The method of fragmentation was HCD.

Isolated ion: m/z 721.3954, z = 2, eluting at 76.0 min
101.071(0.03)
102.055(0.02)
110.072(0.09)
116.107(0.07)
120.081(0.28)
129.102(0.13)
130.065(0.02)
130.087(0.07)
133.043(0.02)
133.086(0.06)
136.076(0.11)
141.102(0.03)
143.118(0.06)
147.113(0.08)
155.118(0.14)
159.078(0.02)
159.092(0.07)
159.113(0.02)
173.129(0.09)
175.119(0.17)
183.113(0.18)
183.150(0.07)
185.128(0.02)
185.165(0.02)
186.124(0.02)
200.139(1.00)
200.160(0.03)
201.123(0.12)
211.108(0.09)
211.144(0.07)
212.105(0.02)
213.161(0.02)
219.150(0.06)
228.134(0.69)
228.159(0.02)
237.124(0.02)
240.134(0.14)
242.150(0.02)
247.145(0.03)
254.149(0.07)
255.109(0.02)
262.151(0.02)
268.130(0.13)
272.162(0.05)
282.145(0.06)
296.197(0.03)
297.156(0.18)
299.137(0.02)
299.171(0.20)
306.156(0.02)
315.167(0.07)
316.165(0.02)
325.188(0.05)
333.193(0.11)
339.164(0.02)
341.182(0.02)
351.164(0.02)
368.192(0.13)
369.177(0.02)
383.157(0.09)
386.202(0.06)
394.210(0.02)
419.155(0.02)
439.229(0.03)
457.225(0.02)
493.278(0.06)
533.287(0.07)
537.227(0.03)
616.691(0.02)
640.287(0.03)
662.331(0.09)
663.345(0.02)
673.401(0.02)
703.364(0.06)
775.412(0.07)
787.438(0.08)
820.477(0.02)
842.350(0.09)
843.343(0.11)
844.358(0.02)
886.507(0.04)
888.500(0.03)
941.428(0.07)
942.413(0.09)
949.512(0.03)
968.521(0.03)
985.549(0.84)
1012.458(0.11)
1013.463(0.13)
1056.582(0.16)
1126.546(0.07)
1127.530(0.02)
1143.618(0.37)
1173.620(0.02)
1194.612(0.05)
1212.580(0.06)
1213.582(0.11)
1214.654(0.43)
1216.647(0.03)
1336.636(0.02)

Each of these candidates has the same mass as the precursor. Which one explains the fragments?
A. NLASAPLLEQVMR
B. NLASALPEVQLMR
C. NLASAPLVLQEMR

Answer: A

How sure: 99%
Ions assigned:
ion	m/z
a2	200.139
y8	985.549
b2	228.134
y11	1214.654
y10	1143.618
b3	299.171
y1	175.119
y9	1056.582
b4-H2O	368.192
b2-NH3	211.108
y5	662.331
y4	533.287
internal LAS-H2O	254.149
y6	775.412
internal PL	211.144
internal PL-CO	183.150
y8^2	493.278
b4	386.202
b3-NH3	282.145
internal LAS	272.162
imm Q	101.071
y8-NH3	968.521
y7	888.500
b5-H2O	439.229
internal LA	185.128
y2	306.156
internal AS	159.078
imm E	102.055
b4-NH3	369.177
Probably mixed in: NLSLAVSDC[Carbamidomethyl]FWK [z=2] - y1 147.113, b3 315.167, y2 333.193, y4 640.287, y6 842.350, y8 1012.458